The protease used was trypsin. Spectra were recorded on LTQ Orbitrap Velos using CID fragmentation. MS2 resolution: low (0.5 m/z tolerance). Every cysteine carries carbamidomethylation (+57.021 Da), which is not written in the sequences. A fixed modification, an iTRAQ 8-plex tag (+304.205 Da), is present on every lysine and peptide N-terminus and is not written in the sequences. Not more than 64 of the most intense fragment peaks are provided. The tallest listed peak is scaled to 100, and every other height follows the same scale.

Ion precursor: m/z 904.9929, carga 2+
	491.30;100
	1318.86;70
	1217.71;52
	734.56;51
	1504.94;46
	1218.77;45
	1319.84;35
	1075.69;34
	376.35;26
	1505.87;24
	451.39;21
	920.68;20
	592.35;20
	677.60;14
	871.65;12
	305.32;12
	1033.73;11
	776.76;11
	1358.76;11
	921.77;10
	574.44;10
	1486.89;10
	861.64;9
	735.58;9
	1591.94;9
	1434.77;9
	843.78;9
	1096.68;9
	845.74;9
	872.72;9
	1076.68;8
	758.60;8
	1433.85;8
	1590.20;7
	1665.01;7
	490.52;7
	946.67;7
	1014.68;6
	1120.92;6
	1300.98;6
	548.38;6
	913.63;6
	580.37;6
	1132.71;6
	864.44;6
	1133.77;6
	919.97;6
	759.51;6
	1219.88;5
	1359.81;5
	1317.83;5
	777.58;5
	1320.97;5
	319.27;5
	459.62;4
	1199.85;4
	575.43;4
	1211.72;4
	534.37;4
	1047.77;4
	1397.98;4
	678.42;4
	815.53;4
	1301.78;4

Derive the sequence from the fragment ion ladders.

The precursor has m/z 904.9929 and charge 2+, which gives a neutral mass of 1807.971 Da.

y ladder (C-terminus first), start = water + proton (19.018):
y1 451.39: +432.37 = K(+304.21)
y2 580.37: +128.98 = E
y3 677.60: +97.23 = P
y4 734.56: +56.96 = G
y? 920.68: +186.12 = possibly W, or A + D, or E + G, or S + V
y? 1033.73: +113.05 = L/I
y? 1217.71: +183.98 = possibly A + L/I, or P + S
y? 1318.86: +101.15 = T
y? 1433.85: +114.99 = D
Remaining mass between the last y ion and MH+: 375.13 = A with the terminal +304.21

b series from the N-terminal end, starting value H+ (1.007):
b1 376.35: +375.34 = A with the terminal +304.21
b2 491.30: +114.95 = D
b3 592.35: +101.05 = T
b? 946.67: +354.32 = a gap, left open
b? 1075.69: +129.02 = E
b? 1132.71: +57.02 = G
b? 1358.76: +226.05 = possibly E + P, or L/I + L/I
From the last b ion up to MH+ less water: 432.21 = K(+304.21)

Between the cleavages of b 946.67 and y 920.68, by the precursor mass: 57.36 = G

Sequence with mass gaps: ADT<183.98>LGEGPEK. I and L are not distinguished.

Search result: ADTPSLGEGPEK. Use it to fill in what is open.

- PS: calculated 184.085, observed 183.98
Its calculated mass is 1807.978 Da, and the precursor gives 1807.971.

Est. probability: 0.99
Fragment assignments:
m/z 376.35: b1
m/z 451.39: y1
m/z 491.30: b2
m/z 574.44: b3-H2O
m/z 580.37: y2
m/z 592.35: b3
m/z 677.60: y3
m/z 678.42: y3 isotope
m/z 734.56: y4
m/z 735.58: y4 isotope
m/z 758.60: b5-H2O
m/z 861.64: a6
m/z 871.65: b6-H2O
m/z 872.72: b6-H2O isotope
m/z 920.68: y6
m/z 921.77: y6 isotope
m/z 946.67: b7
m/z 1033.73: y7
m/z 1047.77: a8
m/z 1075.69: b8
m/z 1076.68: b8 isotope
m/z 1132.71: b9
m/z 1199.85: y9-H2O
m/z 1211.72: b10-H2O
m/z 1217.71: y9
m/z 1218.77: y9 isotope
m/z 1318.86: y10
m/z 1319.84: y10 isotope
m/z 1358.76: b11
m/z 1359.81: b11 isotope
m/z 1433.85: y11